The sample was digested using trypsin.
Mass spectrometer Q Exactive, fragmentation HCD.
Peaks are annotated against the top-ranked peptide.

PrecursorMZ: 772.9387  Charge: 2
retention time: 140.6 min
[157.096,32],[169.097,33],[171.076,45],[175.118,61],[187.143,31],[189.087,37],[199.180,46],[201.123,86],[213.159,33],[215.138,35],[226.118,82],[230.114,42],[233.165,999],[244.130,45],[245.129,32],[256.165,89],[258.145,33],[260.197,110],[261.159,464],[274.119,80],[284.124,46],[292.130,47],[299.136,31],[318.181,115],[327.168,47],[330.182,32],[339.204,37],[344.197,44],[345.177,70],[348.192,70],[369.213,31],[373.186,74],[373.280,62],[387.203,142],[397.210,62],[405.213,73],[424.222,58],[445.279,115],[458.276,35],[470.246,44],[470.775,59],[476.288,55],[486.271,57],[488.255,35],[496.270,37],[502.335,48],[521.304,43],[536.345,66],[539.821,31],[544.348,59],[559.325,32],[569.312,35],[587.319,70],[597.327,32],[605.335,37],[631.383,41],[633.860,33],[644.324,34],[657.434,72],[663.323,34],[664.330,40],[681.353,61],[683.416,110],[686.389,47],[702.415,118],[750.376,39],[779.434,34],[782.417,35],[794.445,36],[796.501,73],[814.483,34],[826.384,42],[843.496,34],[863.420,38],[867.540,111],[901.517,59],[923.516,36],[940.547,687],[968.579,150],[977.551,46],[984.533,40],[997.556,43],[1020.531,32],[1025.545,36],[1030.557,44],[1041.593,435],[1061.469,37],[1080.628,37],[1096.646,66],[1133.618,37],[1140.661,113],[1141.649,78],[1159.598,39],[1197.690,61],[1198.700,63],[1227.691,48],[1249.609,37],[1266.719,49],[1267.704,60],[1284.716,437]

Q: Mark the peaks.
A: {"y(2)": 260.20, "y(4)": 445.28, "y(5)": 544.35, "y(6)": 657.43, "y(8)": 843.50, "y(9)": 940.55, "y(9)^2+": 470.78, "y(10)": 1041.59, "y(10)^2+": 521.30, "y(11)": 1140.66, "y(12)": 1227.69, "y(13)": 1284.72, "b(2)": 261.16, "b(3)": 318.18, "b(4)": 405.21, "b(6)": 605.34, "y(9)-17": 923.52, "y(13)-18": 1266.72, "y(13)-17": 1267.70, "y(13)-18^2+": 633.86, "b(4)-18": 387.20, "b(5)-18": 486.27, "b(6)-18": 587.32, "a(2)": 233.17, "PA internal": 169.10, "VT internal": 201.12, "IV internal": 213.16, "GSV-18 internal": 226.12, "GSV internal": 244.13, "FGS-18 internal": 274.12, "PAD internal": 284.12, "FGS internal": 292.13, "GSVT internal": 345.18, "VTPA internal": 369.21, "PADI internal": 397.21}

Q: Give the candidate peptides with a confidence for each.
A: LFGSVTPADIVNALK (prob. 0.99)

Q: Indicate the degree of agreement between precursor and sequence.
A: The deviation from the calculated m/z of 772.9378 is +1.2 ppm.

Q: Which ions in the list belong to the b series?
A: b2, b3, b4 and b6.